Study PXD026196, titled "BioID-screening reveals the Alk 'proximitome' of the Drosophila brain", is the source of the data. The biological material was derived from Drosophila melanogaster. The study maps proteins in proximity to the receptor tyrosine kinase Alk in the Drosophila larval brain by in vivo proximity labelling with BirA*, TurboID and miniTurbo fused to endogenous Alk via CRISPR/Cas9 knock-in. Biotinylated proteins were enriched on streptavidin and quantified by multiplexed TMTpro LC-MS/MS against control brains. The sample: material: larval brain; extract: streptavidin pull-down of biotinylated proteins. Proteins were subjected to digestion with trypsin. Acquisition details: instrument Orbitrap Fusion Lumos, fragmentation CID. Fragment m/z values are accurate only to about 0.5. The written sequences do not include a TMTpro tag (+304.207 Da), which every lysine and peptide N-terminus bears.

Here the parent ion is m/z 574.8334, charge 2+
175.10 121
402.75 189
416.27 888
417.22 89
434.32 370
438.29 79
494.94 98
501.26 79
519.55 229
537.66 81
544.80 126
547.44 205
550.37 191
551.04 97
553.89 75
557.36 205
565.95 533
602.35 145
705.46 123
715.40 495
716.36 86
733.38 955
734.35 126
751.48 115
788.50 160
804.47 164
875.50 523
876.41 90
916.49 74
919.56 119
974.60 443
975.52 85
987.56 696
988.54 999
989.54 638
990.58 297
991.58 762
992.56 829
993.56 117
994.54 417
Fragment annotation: {"y1": 175.10, "y4": 416.27, "y6": 602.35, "y7": 715.40, "b1": 434.32, "b2": 547.44, "b4": 733.38, "b5": 804.47, "b6": 875.50, "b6 2+": 438.29, "b7": 974.60, "a4": 705.46, "parent-H2O 2+": 565.95, "y4 isotope": 417.22, "y7 isotope": 716.36, "b4 isotope": 734.35, "b6 isotope": 876.41, "b7 isotope": 975.52}
Candidate: ELGEAAVR
Probability correct: 99%
Close rivals: none in contention
Formula: C43[13C]7H86N12[15N]2O16
Error: +0.1 ppm
Explained intensity: 46%
Bond coverage: 6 of 7
Observed mass: 1147.652 Da
Residues the ladder does not order: G3-E4